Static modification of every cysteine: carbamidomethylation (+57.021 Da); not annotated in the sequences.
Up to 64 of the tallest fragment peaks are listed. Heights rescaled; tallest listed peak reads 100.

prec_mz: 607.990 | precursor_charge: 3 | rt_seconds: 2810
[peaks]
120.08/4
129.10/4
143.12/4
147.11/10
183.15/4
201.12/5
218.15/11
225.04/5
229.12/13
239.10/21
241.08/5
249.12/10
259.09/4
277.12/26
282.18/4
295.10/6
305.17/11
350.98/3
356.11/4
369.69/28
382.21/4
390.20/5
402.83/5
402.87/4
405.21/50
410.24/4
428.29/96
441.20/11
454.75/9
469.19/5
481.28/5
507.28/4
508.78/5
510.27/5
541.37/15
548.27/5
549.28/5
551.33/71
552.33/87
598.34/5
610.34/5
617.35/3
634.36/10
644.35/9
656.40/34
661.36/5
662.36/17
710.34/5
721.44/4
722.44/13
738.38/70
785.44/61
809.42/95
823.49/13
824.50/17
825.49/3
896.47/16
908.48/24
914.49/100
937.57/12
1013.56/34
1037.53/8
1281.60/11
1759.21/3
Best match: VPAAAAQEAVEEDIPIAK (prob. 98%)
Mods: none | Bond coverage: 11 of 17 | Protein match: Large ribosomal subunit protein bL12m (MRPL12, P52815) | Position in protein: 108-125 | Stretches of unproven order: V1-A5, Q7-E8, P15-I16
Annotation:
147.11 → y1+
218.15 → y2+
428.29 → y4+
541.37 → y5+
656.40 → y6+
785.44 → y7+
914.49 → y8+
1013.56 → y9+
507.28 → y9++
410.24 → b5+
481.28 → b6+
738.38 → b8+
809.42 → b9+
908.48 → b10+
1037.53 → b11+
1281.60 → b13+
129.10 → y1-H2O+
201.12 → y2-NH3+
896.47 → y8-H2O+
229.12 → int(VE)
241.08 → int(EE-H2O)
259.09 → int(EE)
282.18 → int(PIA)
382.21 → int(PAAAA)
510.27 → int(PAAAAQ)

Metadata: The sample comes from Homo sapiens. Fragmentation method: HCD.